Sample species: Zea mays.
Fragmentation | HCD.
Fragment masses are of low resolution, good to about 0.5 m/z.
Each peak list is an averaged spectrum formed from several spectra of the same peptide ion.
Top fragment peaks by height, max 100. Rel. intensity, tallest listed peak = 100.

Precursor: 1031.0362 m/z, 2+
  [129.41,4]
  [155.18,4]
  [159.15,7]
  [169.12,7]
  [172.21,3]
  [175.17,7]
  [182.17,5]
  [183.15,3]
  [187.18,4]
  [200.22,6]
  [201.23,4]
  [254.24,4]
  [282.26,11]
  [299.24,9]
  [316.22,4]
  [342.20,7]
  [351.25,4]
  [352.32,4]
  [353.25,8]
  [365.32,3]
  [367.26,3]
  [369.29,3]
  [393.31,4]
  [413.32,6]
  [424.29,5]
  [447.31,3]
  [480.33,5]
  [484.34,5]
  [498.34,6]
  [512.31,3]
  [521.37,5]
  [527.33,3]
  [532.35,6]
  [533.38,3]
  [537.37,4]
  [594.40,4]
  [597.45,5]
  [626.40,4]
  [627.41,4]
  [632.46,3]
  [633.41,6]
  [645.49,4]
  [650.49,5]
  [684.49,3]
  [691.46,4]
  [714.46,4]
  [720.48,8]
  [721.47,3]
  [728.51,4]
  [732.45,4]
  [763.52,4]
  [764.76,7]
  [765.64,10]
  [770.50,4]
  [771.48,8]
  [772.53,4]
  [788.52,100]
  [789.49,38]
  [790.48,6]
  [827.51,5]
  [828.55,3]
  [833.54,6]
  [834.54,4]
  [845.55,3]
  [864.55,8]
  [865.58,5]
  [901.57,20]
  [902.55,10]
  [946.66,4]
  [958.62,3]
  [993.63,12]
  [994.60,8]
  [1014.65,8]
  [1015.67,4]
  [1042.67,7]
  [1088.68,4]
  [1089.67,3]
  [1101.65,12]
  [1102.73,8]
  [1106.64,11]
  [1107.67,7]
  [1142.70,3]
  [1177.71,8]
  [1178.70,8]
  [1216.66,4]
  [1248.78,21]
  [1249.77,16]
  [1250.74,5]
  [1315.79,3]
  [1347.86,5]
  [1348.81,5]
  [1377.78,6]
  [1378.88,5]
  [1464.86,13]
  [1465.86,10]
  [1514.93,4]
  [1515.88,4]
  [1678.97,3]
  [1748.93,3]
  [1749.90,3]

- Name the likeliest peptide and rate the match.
  1. SVEPALSEFSIIPPGYGAAR (confidence 0.99)

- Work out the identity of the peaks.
  y8 788.52 | y8 13C 789.49 | y12 1248.78 | y9 901.57 | y12 13C 1249.77 | y14 1464.86 | y11 1101.65 | y14 13C 1465.86 | y9 13C 902.55 | y3-18 299.24 | y17-18^2+ 864.55 | y8-17 771.48 | y10 1014.65 | y11 13C 1102.73 | b2-18 169.12 | a2 159.15 | y1 175.17 | b4 413.32 | y13 1377.78 | b6 597.45 | y13 13C 1378.88 | b5 484.34 | y10 13C 1015.67 | y8-18 770.50 | y7 691.46 | b2 187.18 | y8-17 13C 772.53 | b3 316.22 | y6 594.40 | y5 537.37 | b7 684.49 | b11-18 1142.70